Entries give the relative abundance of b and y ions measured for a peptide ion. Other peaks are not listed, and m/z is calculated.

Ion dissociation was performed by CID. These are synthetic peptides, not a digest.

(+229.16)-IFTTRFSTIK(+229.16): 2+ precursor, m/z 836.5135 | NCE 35
(1329.7728,989) [y9]
(1296.7513,999) [b9]
(1183.6672,160) [b8]
(1182.7043,350) [y8]
(1082.6196,160) [b7]
(1081.6567,140) [y7]
(995.5876,130) [b6]
(980.6090,120) [y6]
(848.5192,210) [b5]
(824.5079,410) [y5]
(692.4180,260) [b4]
(677.4395,270) [y4]
(665.3900,320) [y9(2+)]
(648.8793,360) [b9(2+)]
(591.8558,110) [y8(2+)]
(591.3704,310) [b3]
(590.4075,230) [y3]
(541.8134,50) [b7(2+)]
(498.2974,20) [b6(2+)]
(490.8082,40) [y6(2+)]
(490.3227,210) [b2]
(489.3598,240) [y2]
(424.7632,10) [b5(2+)]
(412.7576,20) [y5(2+)]
(376.2757,959) [y1]
(343.2543,490) [b1]

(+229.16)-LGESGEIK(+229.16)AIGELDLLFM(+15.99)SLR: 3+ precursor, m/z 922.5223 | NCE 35
(1309.6820,285) [y11]
(1272.7563,428) [b8]
(1212.1562,285) [y20(2+)]
(1122.6482,285) [b17(2+)]
(1119.1243,285) [y18(2+)]
(1049.1140,571) [b16(2+)]
(992.5720,285) [b15(2+)]
(982.5762,143) [y15(2+)]
(936.0300,999) [b14(2+)]
(895.5070,856) [y7]
(878.5165,428) [b13(2+)]
(821.9744,571) [b12(2+)]
(802.4144,285) [b6]
(757.4531,285) [b11(2+)]
(728.9424,571) [b10(2+)]
(673.3718,143) [b5]
(672.4004,571) [b9(2+)]
(636.8818,428) [b8(2+)]
(529.3184,143) [b3]

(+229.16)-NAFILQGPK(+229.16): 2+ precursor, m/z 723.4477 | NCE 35
(1102.6823,190) [y8]
(1070.6196,10) [b8]
(1031.6451,320) [y7]
(973.5668,280) [b7]
(916.5453,669) [b6]
(884.5767,370) [y6]
(788.4868,519) [b5]
(771.4926,729) [y5]
(675.4027,829) [b4]
(658.4086,390) [y4]
(562.3187,639) [b3]
(530.3500,999) [y3]
(473.3285,440) [y2]
(415.2502,270) [b2]
(386.2499,10) [y5(2+)]
(376.2757,170) [y1]
(344.2131,230) [b1]
(329.7079,10) [y4(2+)]

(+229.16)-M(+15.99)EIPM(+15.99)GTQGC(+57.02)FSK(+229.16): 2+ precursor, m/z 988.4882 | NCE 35
(1600.7007,70) [b12]
(1599.7709,60) [y12]
(1513.6687,20) [b11]
(1470.7283,100) [y11]
(1366.6002,20) [b10]
(1357.6442,999) [y10]
(1260.5914,20) [y9]
(1206.5696,10) [b9]
(1149.5481,30) [b8]
(1113.5560,120) [y8]
(1056.5345,40) [y7]
(1021.4896,30) [b7]
(955.4869,120) [y6]
(920.4419,30) [b6]
(863.4204,30) [b5]
(827.4283,130) [y5]
(770.4068,40) [y4]
(735.8677,40) [y11(2+)]
(716.3850,10) [b4]
(679.3257,100) [y10(2+)]
(619.3323,589) [b3]
(610.3762,60) [y3]
(557.2816,10) [y8(2+)]
(528.7709,30) [y7(2+)]
(506.2482,300) [b2]
(478.2471,30) [y6(2+)]
(463.3078,50) [y2]
(377.2056,50) [b1]
(376.2757,70) [y1]